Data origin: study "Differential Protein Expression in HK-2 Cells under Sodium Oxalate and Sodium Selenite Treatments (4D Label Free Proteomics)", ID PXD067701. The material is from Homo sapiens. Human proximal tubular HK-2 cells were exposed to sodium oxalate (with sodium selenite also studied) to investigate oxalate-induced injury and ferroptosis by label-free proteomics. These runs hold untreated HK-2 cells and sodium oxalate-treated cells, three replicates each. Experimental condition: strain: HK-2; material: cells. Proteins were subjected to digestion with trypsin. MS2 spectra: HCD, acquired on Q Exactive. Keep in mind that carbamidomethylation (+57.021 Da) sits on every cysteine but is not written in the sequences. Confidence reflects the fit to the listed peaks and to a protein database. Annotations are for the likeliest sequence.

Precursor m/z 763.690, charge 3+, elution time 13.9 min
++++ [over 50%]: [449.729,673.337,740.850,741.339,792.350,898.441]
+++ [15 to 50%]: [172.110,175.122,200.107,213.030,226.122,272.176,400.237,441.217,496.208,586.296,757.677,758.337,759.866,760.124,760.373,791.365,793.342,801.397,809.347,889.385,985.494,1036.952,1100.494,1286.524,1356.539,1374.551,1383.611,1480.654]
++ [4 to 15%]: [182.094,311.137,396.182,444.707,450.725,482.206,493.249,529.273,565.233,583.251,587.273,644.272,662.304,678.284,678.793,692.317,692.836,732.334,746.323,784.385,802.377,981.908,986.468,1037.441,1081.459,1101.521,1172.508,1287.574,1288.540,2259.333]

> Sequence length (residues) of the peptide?
Residues: 22.

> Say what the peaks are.
mz,ion
172.11,a2
175.12,y1
182.09,b2-H2O
200.11,b2
226.12,int. PQ
311.14,b3-NH3
396.18,b8-H2O²⁺
400.24,y3
441.22,y8-NH3²⁺
444.71,b9-H2O²⁺
449.73,y8²⁺
493.25,y9²⁺
496.21,int. PPGED
529.27,y4
586.30,y5
644.27,b13-NH3²⁺
662.30,b7-H2O
673.34,y6
692.32,y13²⁺
732.33,y14-NH3²⁺
740.85,y14²⁺
757.68,parent-H2O³⁺
791.37,b8-H2O
792.35,b8-NH3
801.40,y7
809.35,b8
889.39,b9-NH3
898.44,y8
985.49,y9
1036.95,y20-NH3²⁺
1100.49,y10
1172.51,b12-NH3
1286.52,b13-H2O
1374.55,b14-NH3
1383.61,y13
1480.65,y14

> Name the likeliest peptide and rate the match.
QAQGTGHEPPGEDSPQSGEPQR (confidence 0.99)

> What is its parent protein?
TBC1 domain family member 2A (TBC1D2, Q9BYX2), residues 227 to 248.

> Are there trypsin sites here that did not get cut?
It has none.